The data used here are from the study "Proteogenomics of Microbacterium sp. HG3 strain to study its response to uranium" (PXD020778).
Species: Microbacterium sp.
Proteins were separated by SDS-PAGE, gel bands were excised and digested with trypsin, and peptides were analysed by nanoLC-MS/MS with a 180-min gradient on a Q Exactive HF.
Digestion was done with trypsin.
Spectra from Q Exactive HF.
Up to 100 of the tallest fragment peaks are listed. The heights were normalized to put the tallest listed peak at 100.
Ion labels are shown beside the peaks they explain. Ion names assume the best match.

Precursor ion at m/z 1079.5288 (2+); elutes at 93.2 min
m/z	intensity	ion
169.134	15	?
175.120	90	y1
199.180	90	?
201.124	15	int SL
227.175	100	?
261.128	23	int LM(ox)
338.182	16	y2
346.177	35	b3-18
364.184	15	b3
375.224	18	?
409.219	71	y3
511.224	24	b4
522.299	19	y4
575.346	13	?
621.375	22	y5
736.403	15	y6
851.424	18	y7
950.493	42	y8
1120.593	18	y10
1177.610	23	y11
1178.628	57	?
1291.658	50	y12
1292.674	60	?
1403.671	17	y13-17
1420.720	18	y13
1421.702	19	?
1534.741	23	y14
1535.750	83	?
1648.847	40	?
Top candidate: YSLM(ox)LNENGGIVDDVIAYR
Conf.: 0.99
Next best: none found
Mods: oxidation on M4; Precursor mass error: +0.8 ppm; Share of listed intensity explained: 53%; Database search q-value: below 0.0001